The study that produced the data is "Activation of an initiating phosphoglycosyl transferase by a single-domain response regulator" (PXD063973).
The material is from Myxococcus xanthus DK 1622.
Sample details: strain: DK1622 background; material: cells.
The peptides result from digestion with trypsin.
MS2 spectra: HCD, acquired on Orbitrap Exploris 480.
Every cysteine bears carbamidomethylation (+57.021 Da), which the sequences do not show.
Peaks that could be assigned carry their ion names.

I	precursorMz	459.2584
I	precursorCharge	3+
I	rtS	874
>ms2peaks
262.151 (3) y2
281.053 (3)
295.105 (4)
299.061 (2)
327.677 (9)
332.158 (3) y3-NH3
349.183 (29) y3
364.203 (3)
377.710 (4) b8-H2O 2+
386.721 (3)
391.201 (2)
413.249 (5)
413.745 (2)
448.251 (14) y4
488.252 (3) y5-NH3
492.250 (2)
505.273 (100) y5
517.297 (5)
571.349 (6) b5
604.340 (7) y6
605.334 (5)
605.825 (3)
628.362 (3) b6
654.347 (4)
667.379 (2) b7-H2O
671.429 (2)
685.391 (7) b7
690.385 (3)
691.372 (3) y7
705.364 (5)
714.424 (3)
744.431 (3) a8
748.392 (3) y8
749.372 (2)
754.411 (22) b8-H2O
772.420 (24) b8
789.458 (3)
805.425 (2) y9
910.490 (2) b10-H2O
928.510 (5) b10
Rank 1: KVETLGGSVGVSSR - 0.99
Calculated monoisotopic mass: 1374.7467 Da
Precursor mass error: +4.8 ppm
Share of listed intensity explained: 77%
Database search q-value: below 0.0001
Precursor neutral mass: 1374.753 Da